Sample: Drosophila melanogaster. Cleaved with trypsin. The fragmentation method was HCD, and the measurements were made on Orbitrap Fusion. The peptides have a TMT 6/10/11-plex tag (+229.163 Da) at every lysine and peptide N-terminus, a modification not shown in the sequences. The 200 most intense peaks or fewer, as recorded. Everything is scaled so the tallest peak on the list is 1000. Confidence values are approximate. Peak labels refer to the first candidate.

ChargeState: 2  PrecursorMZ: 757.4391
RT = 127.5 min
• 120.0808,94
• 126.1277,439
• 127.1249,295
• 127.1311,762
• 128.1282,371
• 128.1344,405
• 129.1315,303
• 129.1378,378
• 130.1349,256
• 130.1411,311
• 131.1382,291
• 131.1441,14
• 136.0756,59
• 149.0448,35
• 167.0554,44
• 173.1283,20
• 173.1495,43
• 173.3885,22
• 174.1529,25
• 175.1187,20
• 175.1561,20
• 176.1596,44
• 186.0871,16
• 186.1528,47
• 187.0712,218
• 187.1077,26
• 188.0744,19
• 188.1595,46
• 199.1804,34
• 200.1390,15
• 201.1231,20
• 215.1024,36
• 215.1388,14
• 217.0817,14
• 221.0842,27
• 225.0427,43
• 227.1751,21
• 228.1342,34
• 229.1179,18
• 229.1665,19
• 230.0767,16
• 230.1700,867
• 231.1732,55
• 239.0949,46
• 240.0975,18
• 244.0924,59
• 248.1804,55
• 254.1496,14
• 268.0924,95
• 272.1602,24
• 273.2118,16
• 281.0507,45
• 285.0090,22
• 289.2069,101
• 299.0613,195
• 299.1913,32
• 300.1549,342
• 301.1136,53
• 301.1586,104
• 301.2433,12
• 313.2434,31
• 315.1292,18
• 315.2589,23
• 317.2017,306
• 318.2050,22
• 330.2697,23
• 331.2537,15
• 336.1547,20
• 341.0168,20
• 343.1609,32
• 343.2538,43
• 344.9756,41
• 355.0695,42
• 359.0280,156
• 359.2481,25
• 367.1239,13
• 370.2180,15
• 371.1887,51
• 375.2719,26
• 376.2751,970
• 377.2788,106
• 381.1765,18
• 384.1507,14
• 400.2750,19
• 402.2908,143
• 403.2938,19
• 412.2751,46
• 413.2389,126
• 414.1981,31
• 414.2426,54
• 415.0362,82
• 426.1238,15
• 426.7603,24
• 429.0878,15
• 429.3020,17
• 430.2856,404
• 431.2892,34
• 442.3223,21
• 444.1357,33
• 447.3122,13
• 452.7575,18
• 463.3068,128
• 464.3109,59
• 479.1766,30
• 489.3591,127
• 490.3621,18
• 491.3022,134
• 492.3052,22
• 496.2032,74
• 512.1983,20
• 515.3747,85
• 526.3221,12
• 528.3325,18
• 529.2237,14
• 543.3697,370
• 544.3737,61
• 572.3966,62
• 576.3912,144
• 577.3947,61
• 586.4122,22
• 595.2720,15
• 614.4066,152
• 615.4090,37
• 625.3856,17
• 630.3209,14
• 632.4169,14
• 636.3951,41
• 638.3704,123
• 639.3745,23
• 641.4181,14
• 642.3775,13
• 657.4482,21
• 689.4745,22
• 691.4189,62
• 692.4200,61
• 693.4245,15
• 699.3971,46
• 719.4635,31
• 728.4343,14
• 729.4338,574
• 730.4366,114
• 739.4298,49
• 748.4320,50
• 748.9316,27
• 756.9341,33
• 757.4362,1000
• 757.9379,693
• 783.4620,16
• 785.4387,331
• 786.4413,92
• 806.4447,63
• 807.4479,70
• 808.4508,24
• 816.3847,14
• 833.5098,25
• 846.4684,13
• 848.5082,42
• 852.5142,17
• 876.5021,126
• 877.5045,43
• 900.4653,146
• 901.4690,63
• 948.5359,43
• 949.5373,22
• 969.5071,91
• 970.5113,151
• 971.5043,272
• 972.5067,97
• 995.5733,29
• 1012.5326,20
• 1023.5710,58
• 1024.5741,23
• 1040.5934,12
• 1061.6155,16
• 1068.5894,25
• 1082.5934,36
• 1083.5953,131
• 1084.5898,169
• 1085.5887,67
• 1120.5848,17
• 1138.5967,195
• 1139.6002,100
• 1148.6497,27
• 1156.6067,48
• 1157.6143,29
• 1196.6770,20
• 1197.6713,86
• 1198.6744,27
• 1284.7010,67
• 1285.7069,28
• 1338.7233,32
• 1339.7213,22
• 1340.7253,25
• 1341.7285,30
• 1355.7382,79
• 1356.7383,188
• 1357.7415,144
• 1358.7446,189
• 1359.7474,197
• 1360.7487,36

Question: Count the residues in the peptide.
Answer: The peptide has 9 residues.

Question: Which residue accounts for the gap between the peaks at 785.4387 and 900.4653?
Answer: The gap amounts to 115.0266; the matching residue is aspartate (D) at residue mass 115.0269.

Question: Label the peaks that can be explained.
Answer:
y1 376.2751
y2 491.3022
y3 638.3704
y4 785.4387
y5 900.4653
y6 971.5043
y7 1084.5898
y8 1197.6713
b1 317.2017
b2 430.2856
b3 543.3697
b4 614.4066
b5 729.4338
b6 876.5021
b7 1023.5710
b8 1138.5967
y1-17 359.2481
b2-18 412.2751
b8-18 1120.5848
a1 289.2069
a2 402.2908
a3 515.3747
a4 586.4122
a6 848.5082
a7 995.5733
p-18^2 748.4320
p^2 757.4362
AD internal 187.0712
LL-28 internal 199.1804
LL internal 227.1751
LAD internal 300.1549
LLAD internal 413.2389
imm(F) 120.0808
tag ion 230.1700
reporter 126.1277
reporter 127.1249
reporter 127.1311
reporter 128.1282
reporter 128.1344
reporter 129.1315
reporter 129.1378
reporter 130.1349
reporter 130.1411
reporter 131.1382
reporter 131.1441
AD internal M+1 188.0744
tag ion M+1 231.1732
LAD internal M+1 301.1586
b1 M+1 318.2050
y1 M+1 377.2788
a2 M+1 403.2938
LLAD internal M+1 414.2426
b2 M+1 431.2892
y2 M+1 492.3052
b3 M+1 544.3737
b4 M+1 615.4090
y3 M+1 639.3745
b5 M+1 730.4366
p-18^2 M+1 748.9316
p^2 M+1 757.9379
y4 M+1 786.4413
b6 M+1 877.5045
y5 M+1 901.4690
y6 M+1 972.5067
b7 M+1 1024.5741
y7 M+1 1085.5887
b8 M+1 1139.6002
y8 M+1 1198.6744

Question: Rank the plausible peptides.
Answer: SLLADFFDK - almost certain

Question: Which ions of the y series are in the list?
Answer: y1, y2, y3, y4, y5, y6, y7 and y8.